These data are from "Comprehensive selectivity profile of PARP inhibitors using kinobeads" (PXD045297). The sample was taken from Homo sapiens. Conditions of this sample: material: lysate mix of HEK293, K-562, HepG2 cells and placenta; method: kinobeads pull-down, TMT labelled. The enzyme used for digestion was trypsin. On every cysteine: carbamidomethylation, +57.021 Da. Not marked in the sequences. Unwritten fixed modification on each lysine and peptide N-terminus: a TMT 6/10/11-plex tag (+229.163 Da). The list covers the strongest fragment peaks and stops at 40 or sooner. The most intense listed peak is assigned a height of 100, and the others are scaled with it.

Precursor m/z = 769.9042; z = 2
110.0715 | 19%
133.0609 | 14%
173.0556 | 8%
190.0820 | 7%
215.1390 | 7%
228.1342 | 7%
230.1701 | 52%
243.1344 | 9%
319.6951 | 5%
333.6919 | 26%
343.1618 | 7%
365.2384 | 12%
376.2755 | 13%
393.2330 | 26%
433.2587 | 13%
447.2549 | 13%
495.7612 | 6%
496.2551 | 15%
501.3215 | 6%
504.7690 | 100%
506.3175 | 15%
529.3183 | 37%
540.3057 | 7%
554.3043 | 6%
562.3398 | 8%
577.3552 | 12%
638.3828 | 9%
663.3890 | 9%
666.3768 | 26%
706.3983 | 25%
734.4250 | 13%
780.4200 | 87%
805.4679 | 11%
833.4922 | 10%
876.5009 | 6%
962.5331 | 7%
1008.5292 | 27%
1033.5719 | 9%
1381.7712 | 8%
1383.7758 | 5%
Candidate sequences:
1. LGEHNIDVLEGN (prob. 0.99)
Chemical formula: C63[13C]4H108N17[15N]O23
Calculated monoisotopic mass: 1537.7939 Da
Precursor mass error: -0.1 ppm
Protein: Trypsin (P00761)
Position in protein: 58-69
Precursor neutral mass: 1537.794 Da
Cleavage: one end was not made by the enzyme
Order not fixed by the main ion series: L1-E3, L9-E10
Annotation: 110.0715 is H immonium, 133.0609 is y1, 173.0556 is y2-NH3, 190.0820 is y2, 215.1390 is LE-CO internal, 228.1342 is NI internal, 230.1701 is cleaved tag, 243.1344 is LE internal, 343.1618 is NID internal, 447.2549 is b6(2+), 495.7612 is b7-H2O(2+), 496.2551 is b7-NH3(2+), 501.3215 is a3, 504.7690 is b7(2+), 529.3183 is b3, 554.3043 is b8(2+), 638.3828 is a4, 666.3768 is b4, 780.4200 is b5, 1008.5292 is b7